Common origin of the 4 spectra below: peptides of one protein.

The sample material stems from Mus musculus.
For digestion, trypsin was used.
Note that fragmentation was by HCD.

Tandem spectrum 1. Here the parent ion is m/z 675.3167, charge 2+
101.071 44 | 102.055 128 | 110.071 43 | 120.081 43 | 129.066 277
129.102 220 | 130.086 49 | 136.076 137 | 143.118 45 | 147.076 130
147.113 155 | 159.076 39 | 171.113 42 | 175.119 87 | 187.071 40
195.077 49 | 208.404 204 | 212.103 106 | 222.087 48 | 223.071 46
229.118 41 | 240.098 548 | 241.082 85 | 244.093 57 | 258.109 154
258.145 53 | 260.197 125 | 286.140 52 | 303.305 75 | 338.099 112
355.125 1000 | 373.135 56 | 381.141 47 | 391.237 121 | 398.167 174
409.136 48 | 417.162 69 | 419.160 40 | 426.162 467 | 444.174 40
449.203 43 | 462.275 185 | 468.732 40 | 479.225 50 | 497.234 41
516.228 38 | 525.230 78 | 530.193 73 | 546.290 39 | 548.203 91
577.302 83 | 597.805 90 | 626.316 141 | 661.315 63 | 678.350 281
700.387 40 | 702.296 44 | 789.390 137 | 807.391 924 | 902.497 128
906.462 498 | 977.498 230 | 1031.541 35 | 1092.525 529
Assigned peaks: 101.071 is Q immonium, 102.055 is a1+, 129.102 is y1-H2O+, 130.086 is y1-NH3+, 143.118 is int AV-CO, 147.113 is y1+, 159.076 is int DA-CO, 171.113 is int AV, 187.071 is int DA, 229.118 is int VE, 240.098 is b2-H2O+, 241.082 is b2-NH3+, 244.093 is int QD, 258.109 is b2+, 260.197 is y2+, 286.140 is int DAV, 355.125 is b3-H2O+, 373.135 is b3+, 391.237 is y3+, 417.162 is int ETDA, 419.160 is int TDAM, 426.162 is b4-H2O+, 444.174 is b4+, 462.275 is y4+, 525.230 is b5-H2O+, 577.302 is y5+, 678.350 is y6+, 807.391 is y7+, 906.462 is y8+, 977.498 is y9+, 1092.525 is y10+
First choice: EQDAVETDAMIK, 0.99
Further peaks fit a co-eluting peptide: VGYELKDEIER (2+), giving 175.119 is y1+, 449.203 is b4+, 546.290 is y4+, 661.315 is y5+, 902.497 is y7+, 1031.541 is y8+

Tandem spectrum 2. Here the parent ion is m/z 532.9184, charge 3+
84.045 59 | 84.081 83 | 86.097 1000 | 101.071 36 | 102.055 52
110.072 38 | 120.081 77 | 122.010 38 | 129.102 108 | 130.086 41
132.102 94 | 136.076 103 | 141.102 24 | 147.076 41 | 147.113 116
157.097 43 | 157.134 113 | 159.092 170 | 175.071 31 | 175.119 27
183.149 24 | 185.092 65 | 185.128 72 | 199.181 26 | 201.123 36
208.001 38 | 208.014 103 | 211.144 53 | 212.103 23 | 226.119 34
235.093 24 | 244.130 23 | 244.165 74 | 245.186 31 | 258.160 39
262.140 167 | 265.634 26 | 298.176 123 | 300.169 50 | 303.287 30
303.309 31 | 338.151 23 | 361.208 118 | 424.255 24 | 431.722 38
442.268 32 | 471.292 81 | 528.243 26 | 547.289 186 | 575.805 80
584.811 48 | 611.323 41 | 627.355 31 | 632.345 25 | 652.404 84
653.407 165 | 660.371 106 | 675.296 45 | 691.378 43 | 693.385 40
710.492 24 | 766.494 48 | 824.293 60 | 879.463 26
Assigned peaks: 84.045 is E-H2O immonium, 84.081 is K-NH3 immonium, 86.097 is L/I immonium, 102.055 is E immonium, 129.102 is y1-H2O+, 130.086 is y1-NH3+, 147.076 is a2+, 147.113 is y1+, 159.092 is W immonium, 175.071 is b2+, 244.130 is y2-H2O+, 262.140 is y2+, 265.634 is y4-NH3++, 300.169 is int LW, 338.151 is b6++, 361.208 is y3+, 528.243 is b5-H2O+, 547.289 is y4+, 660.371 is y5+, 675.296 is b6+, 824.293 is b7+
First choice: SSNKEEC[+45.9877]LLWVDK, 0.99

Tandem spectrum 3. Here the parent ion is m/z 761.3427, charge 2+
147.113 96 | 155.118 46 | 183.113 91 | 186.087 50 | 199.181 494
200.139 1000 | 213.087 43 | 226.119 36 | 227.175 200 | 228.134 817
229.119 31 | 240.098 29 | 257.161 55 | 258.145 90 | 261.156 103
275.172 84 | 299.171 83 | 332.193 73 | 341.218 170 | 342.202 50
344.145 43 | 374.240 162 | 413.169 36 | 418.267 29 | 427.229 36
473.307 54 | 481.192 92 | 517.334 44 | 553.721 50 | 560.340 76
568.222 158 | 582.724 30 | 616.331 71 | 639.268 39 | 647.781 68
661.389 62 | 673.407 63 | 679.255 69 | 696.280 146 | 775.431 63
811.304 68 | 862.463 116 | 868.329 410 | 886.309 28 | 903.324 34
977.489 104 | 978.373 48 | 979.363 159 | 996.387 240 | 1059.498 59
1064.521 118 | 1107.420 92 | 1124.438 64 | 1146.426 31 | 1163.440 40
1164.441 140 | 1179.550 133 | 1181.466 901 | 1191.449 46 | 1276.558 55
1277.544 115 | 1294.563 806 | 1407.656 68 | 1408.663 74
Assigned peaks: 147.113 is y1+, 186.087 is int GQ, 200.139 is a2+, 228.134 is b2+, 261.156 is y2+, 299.171 is int IGQ, 332.193 is y3+, 341.218 is b3+, 427.229 is int IGQQ, 481.192 is y4+, 553.721 is y10-H2O++, 568.222 is y5+, 582.724 is y11-NH3++, 639.268 is y12-NH3++, 647.781 is y12++, 679.255 is y6-NH3+, 696.280 is y6+, 811.304 is y7+, 868.329 is y8+, 978.373 is y9-H2O+, 979.363 is y9-NH3+, 996.387 is y9+, 1107.420 is y10-NH3+, 1124.438 is y10+, 1164.441 is y11-NH3+, 1181.466 is y11+, 1294.563 is y12+
First choice: NIIGQQGDQSC[+45.9877]ANK, 0.99
Further peaks fit a co-eluting peptide: ILDDSDSNTSVVQK (2+), giving 227.175 is b2+, 275.172 is y2+, 342.202 is b3+, 374.240 is y3+, 473.307 is y4+, 560.340 is y5+, 661.389 is y6+, 775.431 is y7+, 862.463 is y8+, 977.489 is y9+, 1064.521 is y10+, 1179.550 is y11+, 1407.656 is y13+

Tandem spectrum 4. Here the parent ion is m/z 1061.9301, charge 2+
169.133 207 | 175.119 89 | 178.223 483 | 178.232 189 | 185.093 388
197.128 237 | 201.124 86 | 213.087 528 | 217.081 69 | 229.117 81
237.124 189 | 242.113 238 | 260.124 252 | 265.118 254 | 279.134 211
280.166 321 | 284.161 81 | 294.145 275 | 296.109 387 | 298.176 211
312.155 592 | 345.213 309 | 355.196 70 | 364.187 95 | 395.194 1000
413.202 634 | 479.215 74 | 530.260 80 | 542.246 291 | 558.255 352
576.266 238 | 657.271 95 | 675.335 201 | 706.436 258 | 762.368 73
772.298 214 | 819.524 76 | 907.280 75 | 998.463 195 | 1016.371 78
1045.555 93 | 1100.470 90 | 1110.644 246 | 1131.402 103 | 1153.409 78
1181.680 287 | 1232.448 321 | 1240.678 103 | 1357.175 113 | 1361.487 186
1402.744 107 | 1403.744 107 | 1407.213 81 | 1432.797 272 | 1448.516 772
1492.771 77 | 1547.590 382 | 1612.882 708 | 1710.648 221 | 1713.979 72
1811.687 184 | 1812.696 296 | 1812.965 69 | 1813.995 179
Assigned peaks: 169.133 is int PV-CO, 185.093 is a2+, 197.128 is int PV, 201.124 is int VT, 213.087 is b2+, 217.081 is int SE, 237.124 is int TY-CO, 265.118 is int TY, 280.166 is int PVT-H2O, 284.161 is a3+, 294.145 is b3-H2O+, 296.109 is y2+, 298.176 is int PVT, 312.155 is b3+, 364.187 is int VTY, 395.194 is b4-H2O+, 413.202 is b4+, 479.215 is int YVSE, 542.246 is y4+, 558.255 is b5-H2O+, 576.266 is b5+, 657.271 is y5+, 675.335 is b6+, 762.368 is b7+, 772.298 is y6+, 1016.371 is y8+, 1131.402 is y9+, 1232.448 is y10+, 1361.487 is y11+, 1448.516 is y12+, 1547.590 is y13+, 1710.648 is y14+, 1811.687 is y15+, 1812.696 is y15+ iso1
First choice: DPVTYVSETDEDDDFVC[+45.9877]K, 0.99

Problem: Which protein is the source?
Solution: Replication factor C subunit 1 (Rfc1, P35601).

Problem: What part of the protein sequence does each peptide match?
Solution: DPVTYVSETDEDDDFVCK (101-118), SSNKEECLLWVDK (561-573), NIIGQQGDQSCANK (581-594), EQDAVETDAMIK (1093-1104).

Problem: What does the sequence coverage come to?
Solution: The peptides include 57 of the 1131 residues of the protein (5%).